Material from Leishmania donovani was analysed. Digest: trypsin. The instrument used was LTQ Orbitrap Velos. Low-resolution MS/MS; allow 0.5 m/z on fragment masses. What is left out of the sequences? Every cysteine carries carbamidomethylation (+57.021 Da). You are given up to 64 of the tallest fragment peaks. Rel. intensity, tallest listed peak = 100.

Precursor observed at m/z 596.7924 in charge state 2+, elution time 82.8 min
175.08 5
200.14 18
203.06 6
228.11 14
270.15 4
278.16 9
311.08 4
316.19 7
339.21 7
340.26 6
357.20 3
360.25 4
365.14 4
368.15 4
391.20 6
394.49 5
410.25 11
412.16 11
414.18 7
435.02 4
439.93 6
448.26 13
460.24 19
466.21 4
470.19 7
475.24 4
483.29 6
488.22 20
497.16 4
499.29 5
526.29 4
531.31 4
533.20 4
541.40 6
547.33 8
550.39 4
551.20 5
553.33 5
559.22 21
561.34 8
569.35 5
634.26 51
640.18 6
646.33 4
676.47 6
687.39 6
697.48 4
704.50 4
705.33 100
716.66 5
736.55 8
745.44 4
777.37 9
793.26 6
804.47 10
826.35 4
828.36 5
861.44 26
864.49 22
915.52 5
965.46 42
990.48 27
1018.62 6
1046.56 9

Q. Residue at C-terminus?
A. Lysine (K).

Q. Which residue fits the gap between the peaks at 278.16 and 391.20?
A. Measured gap 113.04 versus residue mass 113.08: a match to leucine or isoleucine (L/I).

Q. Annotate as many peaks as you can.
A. 705.33 [y7], 634.26 [y6], 990.48 [y10], 861.44 [y9], 559.22 [b6], 488.22 [b5], 460.24 [a5], 448.26 [y4], 804.47 [y8], 1046.56 [b11], 278.16 [y2], 561.34 [y11++], 470.19 [b5-H2O], 203.06 [b2], 687.39 [y7-H2O], 391.20 [y3], 175.08 [a2], 915.52 [b10], 745.44 [b8]

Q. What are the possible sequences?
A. AMEGVAGEGIMK [0.99]

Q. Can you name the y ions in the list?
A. y2, y3, y4, y6, y7, y8, y9, y10 and y11.

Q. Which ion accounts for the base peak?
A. At m/z 705.33: y7, corresponding to the last 7 residues (AGEGIMK), charge 1+.

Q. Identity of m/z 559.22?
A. Peak m/z 559.22 -> b6: the first 6 residues (AMEGVA), charge 1+.

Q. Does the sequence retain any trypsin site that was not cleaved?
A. It has none.